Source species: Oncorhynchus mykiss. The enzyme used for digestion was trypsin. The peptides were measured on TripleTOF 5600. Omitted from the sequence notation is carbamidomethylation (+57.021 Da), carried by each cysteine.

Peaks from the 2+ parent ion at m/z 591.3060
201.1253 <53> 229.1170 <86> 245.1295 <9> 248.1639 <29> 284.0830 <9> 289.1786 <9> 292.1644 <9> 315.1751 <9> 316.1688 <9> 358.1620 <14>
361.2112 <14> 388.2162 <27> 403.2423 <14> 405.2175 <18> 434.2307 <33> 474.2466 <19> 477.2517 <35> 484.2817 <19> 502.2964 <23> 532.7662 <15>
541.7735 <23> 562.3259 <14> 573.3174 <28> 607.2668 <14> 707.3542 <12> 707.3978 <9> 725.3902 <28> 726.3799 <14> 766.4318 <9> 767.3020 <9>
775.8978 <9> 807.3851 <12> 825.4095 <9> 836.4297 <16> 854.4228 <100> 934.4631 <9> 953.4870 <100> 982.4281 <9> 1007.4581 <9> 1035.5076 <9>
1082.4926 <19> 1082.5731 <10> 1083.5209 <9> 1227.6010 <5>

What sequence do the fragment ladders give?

The precursor appears at m/z 591.3060 with charge 2+; its neutral mass is 1180.597 Da.

y ladder as read from the C-terminus, with water plus a proton (19.018) as the base:
y2 248.1639: +229.1461 = tentatively K + T, order unknown
y(n) 434.2307: +186.0668 = tentatively W, or A + D, or E + G, order unknown
y(n) 562.3259: +128.0952 = K
y(n) 725.3902: +163.0643 = Y
y(n) 854.4228: +129.0326 = E
y(n) 953.4870: +99.0642 = V
Delta mass, final y ion to intact peptide (MH+): 228.12 = tentatively D + L/I, or E + V, order unknown

b ions read from the N-terminal end; the starting point is a proton (1.007):
b2 229.1170: +228.1097 = tentatively D + L/I, or E + V, or M + P, order unknown
b(n) 934.4631: +705.3461 = a gap, not read here
b(n) 1035.5076: +101.0445 = T
Last b ion to whole peptide (MH+, less water): 128.09 = K

Combined: {228.1097}VEYK{186.0668}TK. These steps give only the mass of each gap.

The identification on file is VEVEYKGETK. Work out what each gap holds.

- VE: calculated 228.111, observed 228.1097
- GE: calculated 186.064, observed 186.0668
Whole peptide: calculated 1180.598 Da, measured 1180.597.

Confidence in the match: very high
Fragment annotation: 854.4228 is y7, 953.4870 is y8, 229.1170 is b2, 201.1253 is a2, 477.2517 is y8(2+), 434.2307 is y4, 248.1639 is y2, 725.3902 is y6, 541.7735 is y9(2+), 836.4297 is y7-H2O, 532.7662 is y9-H2O(2+), 358.1620 is int(EVE), 562.3259 is y5, 934.4631 is b8, 1035.5076 is b9